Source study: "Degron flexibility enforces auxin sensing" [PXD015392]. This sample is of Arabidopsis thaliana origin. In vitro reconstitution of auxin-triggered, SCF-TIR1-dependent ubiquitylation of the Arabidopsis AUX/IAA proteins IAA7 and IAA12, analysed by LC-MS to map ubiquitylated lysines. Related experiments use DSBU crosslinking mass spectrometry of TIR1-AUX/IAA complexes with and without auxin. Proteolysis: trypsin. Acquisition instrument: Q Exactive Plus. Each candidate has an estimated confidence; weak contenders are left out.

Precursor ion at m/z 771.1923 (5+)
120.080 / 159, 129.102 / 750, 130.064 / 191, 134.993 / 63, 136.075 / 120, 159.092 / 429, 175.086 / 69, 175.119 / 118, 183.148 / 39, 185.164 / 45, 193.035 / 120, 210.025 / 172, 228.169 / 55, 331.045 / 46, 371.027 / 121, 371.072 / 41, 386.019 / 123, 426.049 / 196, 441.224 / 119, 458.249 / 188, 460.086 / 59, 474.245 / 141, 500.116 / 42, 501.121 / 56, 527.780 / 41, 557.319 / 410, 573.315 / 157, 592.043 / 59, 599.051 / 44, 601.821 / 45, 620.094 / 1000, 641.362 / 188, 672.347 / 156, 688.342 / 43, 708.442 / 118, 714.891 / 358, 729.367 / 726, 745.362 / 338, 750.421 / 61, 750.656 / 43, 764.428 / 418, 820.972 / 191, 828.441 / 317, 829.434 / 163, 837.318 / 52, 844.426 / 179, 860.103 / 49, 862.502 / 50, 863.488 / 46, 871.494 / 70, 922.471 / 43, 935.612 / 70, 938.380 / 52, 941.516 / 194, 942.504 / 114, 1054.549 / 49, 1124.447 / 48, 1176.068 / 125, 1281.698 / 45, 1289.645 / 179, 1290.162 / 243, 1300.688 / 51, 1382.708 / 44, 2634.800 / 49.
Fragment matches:
m/z 175.119: y1
m/z 458.249: y3
m/z 557.319: y4
m/z 672.347: y5
m/z 729.367: y6
m/z 828.441: y7
m/z 941.516: y8
m/z 228.169: b2
m/z 935.612: b8
m/z 1281.698: b12
m/z 641.362: b12^2
m/z 714.891: b13^2
m/z 764.428: b14^2
m/z 820.972: b15^2
m/z 871.494: b16^2
m/z 1289.645: b23^2
m/z 860.103: b23^3
m/z 1382.708: b24^2
m/z 441.224: y3-NH3
m/z 862.502: b16-H2O^2
m/z 708.442: int. PLRLLD
m/z 120.080: imm(F)
m/z 136.075: imm(Y)
m/z 159.092: imm(W)
Candidates:
  VKPLRLLDGSSDFVLTYEDKEGDWM(+15.99)LVGDVPWR - 0.98
Modifications: oxidation on M25
Chemical formula: C175H267N43O53S
Mass error: +0.3 ppm
Share of listed intensity explained: 47%
Measured neutral mass: 3850.925 Da